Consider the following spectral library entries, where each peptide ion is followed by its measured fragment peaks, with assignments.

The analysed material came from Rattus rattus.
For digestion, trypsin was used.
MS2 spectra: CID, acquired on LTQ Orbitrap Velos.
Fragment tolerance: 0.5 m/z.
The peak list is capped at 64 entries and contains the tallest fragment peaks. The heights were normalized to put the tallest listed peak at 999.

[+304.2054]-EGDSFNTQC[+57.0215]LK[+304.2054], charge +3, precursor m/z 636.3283
201.21 52
219.23 81
305.32 38
362.94 92 y3²⁺
417.99 59
420.38 53
426.96 45 y4²⁺
434.38 121 b1
450.53 63
451.43 999 y1
452.41 129 y1 iso1
468.54 65
477.27 84 y5²⁺
477.96 73
519.40 233 b7-H2O²⁺
525.49 94 y6-H2O²⁺
528.37 507 b7²⁺
534.49 69 y6²⁺
561.54 51
563.64 42
564.48 633 y2
565.50 120 y2 iso1
574.58 58
583.53 484 b8-H2O²⁺
584.43 43
592.12 116
592.91 46
596.47 38
599.39 42
600.66 49
606.42 90 b3
655.11 45
663.60 258 b9-H2O²⁺
664.51 50
672.56 879 b9²⁺
673.47 48
674.62 72
675.48 58
683.65 198
693.40 93 b4
706.53 40 y3-H2O
711.63 48
719.93 55 b10-H2O²⁺
720.56 64
724.54 783 y3
725.52 167 y3 iso1
728.83 58
729.54 48
768.81 79
801.03 100
802.21 300
835.70 79
836.61 51
840.50 231 b5
841.56 80 b5 iso1
843.15 76
844.26 128
845.18 246
852.56 112 y4
953.70 48 y5
954.53 257 b6
955.51 99 b6 iso1
1055.54 91 b7
1183.58 66 b8
Confidence in the match: 99%

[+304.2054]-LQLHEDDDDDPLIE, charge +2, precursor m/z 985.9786
324.39 101
326.26 95
342.29 63
418.24 114 b1
439.38 41
471.26 276 y4
472.25 81 y4 iso1
545.73 29
546.41 149 b2
547.45 40 b2 iso1
659.50 179 b3
669.41 55
684.40 27
693.32 86 b9²⁺
694.03 29
705.31 28
742.04 222 b10-H2O²⁺
750.96 544 b10²⁺
751.64 244
768.49 36
777.19 33
784.54 53
785.61 34
786.42 36
796.51 192 b4
797.59 56 b4 iso1
798.87 27
799.67 682 b11²⁺
824.40 29
842.26 455
847.13 57
856.19 999 b12²⁺
857.03 71
898.76 200
899.51 39
912.85 425 b13²⁺
913.51 38 y8-H2O
925.62 172 b5
926.53 71 b5 iso1
942.68 42
955.26 29
1040.67 137 b6
1041.71 45 b6 iso1
1052.48 42
1053.45 29
1058.59 28
1137.55 31 b7-H2O
1155.68 161 b7
1156.64 35 b7 iso1
1165.60 44
1175.46 62 y10
1270.71 142 b8
1271.67 48 b8 iso1
1294.66 29 y11-H2O
1312.70 49 y11
1313.57 33 y11 iso1
1385.77 223 b9
1386.72 129 b9 iso1
1425.67 32 y12
1482.74 150 b10-H2O
1483.76 84 b10-H2O iso1
1500.71 926 b10
1501.76 614 b10 iso1
1502.73 49
Confidence in the match: 99%

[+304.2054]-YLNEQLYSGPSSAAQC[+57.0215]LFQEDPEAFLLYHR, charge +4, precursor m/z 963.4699
468.34 257 b1
469.33 91 b1 iso1
476.73 64
533.42 313 b6²⁺
573.57 94 y9²⁺
581.35 156 b2
582.45 50 b2 iso1
614.94 186 b7²⁺
658.55 97 b8²⁺
678.09 87
695.47 159 b3
696.51 48 b3 iso1
804.76 64
823.92 54
824.62 113 b4
827.48 369 y21³⁺
828.34 65
832.89 51 y13²⁺
833.62 81
840.62 75
846.53 217
847.27 48
848.72 90
849.65 90
875.39 256 y23³⁺
876.37 61
890.25 62
924.46 59
929.87 250
930.81 89
935.56 88 b5-NH3
1025.30 92
1033.84 156 y16²⁺
1034.66 61
1065.67 799 b6
1066.64 367 b6 iso1
1067.64 70
1069.32 544 y17²⁺
1070.18 193
1104.86 330 y18²⁺
1105.76 199
1145.67 188 y9
1146.63 77 y9 iso1
1147.85 86
1148.79 189
1149.61 48
1183.01 60
1228.62 334 b7
1229.69 251 b7 iso1
1230.74 71
1231.88 89 b19²⁺
1240.35 999 y21²⁺
1241.27 550
1268.90 517 y22²⁺
1269.79 434
1312.40 572 y23²⁺
1313.26 366
1315.64 152 b8
1316.67 99 b8 iso1
1372.73 221 b9
1373.71 154 b9 iso1
1384.94 62
1393.99 254 y24²⁺
1394.77 246
Confidence in the match: 99%

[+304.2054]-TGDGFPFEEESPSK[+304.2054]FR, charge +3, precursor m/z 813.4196
374.22 135
388.32 119
451.39 77
469.97 120 y5²⁺
503.24 106
513.44 287 y6²⁺
560.30 84 b3-H2O
578.26 824 b8²⁺ or b3
579.22 137
632.41 71
634.31 84
635.37 173 b4
642.63 199 y8²⁺
721.55 69
754.57 183 y3
755.62 88 y3 iso1
764.52 160 b5-H2O
765.50 73 b5-H2O iso1
778.71 69
780.73 68 y10²⁺
781.70 118
782.53 811 b5
783.52 275 b5 iso1
829.24 420 y11²⁺
830.12 89
921.73 110
931.39 732 y13²⁺
932.20 174
938.71 548 y5
939.69 217 y5 iso1
979.70 68 y14-H2O²⁺
1017.00 116 y15²⁺
1017.82 158
1025.72 333 y6
1026.69 201
1027.70 94
1058.95 204 b14²⁺
1059.88 88
1067.85 999
1068.60 348
1101.82 69
1109.72 109
1110.60 159
1111.20 152
1129.90 75
1136.78 92 y7-H2O
1137.74 222 y7-NH3 or b8-H2O
1138.84 174
1139.79 136
1141.42 72
1146.87 179
1147.92 141
1148.89 212
1154.75 132 y7
1155.65 214 b8
1156.66 78 b8 iso1
1283.80 105 y8
1284.75 128 b9
1413.74 124 b10
1414.69 85 b10 iso1
1482.65 78
1556.79 85
1656.88 109 y11
1657.98 79 y11 iso1
Confidence in the match: 99%